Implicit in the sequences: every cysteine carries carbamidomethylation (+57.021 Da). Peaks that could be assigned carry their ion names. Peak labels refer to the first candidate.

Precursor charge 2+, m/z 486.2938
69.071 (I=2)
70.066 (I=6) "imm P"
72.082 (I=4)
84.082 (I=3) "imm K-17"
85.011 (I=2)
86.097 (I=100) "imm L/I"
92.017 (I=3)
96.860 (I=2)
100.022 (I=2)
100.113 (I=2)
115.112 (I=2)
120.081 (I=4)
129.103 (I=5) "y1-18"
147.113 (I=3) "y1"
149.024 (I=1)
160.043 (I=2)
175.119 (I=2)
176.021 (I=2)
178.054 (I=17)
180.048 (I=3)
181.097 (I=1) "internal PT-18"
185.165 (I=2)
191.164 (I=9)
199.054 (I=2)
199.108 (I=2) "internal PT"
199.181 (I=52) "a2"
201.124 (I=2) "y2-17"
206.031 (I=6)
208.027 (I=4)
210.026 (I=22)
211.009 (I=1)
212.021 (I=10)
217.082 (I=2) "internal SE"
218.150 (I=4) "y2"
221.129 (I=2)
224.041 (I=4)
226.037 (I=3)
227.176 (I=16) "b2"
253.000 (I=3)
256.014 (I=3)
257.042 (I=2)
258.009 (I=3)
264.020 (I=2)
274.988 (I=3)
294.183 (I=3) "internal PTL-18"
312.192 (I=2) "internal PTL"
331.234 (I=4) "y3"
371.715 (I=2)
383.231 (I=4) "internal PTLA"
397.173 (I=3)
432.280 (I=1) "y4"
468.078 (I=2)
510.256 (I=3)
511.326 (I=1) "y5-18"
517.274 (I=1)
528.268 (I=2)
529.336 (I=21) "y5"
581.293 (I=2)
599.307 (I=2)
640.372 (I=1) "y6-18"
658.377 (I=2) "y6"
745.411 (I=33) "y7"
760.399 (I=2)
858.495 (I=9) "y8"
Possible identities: {"ILSEPTLAK": "near certain"}
Formula: C44H78N10O14; Bond coverage: 8 of 8; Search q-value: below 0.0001; From protein: Oxidoreductase (PA4017, Q9HX10); Residues: 25-33; Order taken from the database: none

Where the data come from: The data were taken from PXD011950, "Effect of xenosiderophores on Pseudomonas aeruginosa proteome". Species of origin: Pseudomonas aeruginosa PAO1. The sample: strain: PAO1; material: cell lysate; medium: iron-starvation medium. Proteins were digested with trypsin. Run on Q Exactive.